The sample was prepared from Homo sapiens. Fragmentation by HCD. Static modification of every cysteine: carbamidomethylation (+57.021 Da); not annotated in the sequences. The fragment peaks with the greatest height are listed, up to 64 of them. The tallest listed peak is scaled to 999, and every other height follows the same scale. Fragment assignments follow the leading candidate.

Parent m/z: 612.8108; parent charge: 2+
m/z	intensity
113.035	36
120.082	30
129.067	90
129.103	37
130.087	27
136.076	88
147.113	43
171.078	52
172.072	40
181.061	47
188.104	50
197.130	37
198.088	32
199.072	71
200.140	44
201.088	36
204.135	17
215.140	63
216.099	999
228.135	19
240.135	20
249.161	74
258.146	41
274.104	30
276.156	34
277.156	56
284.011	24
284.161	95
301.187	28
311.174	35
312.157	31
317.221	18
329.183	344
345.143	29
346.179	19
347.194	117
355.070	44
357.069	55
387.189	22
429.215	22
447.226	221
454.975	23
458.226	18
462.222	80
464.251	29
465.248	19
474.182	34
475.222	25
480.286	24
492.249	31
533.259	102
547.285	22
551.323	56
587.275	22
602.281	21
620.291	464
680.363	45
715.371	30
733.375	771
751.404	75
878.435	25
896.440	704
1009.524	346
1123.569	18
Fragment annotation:
147.113: y1
276.156: y2
347.194: y3
462.222: y4
533.259: y5
620.291: y6
733.375: y7
896.440: y8
1009.524: y9
1123.569: y10
216.099: b2
329.183: b3
492.249: b4
878.435: b8
129.103: y1-18
130.087: y1-17
258.146: y2-18
602.281: y6-18
715.371: y7-18
198.088: b2-18
199.072: b2-17
311.174: b3-18
312.157: b3-17
475.222: b4-17
188.104: a2
301.187: a3
464.251: a4
200.140: NL-28 internal
201.088: AE internal
228.135: NL internal
249.161: LY-28 internal
274.104: SAD internal
277.156: LY internal
345.143: SADA internal
387.189: LSAD internal
136.076: immonium Y
Best candidate: TNLYLSADAEK
Probability: 99%
PTMs: none
Formula: C53H85N13O20
Theoretical neutral mass: 1223.6034 Da
Precursor error: +3.0 ppm
Bonds covered: 10 of 10
Organism: Homo sapiens
Measured neutral mass: 1223.607 Da
Order not fixed by the main ion series: none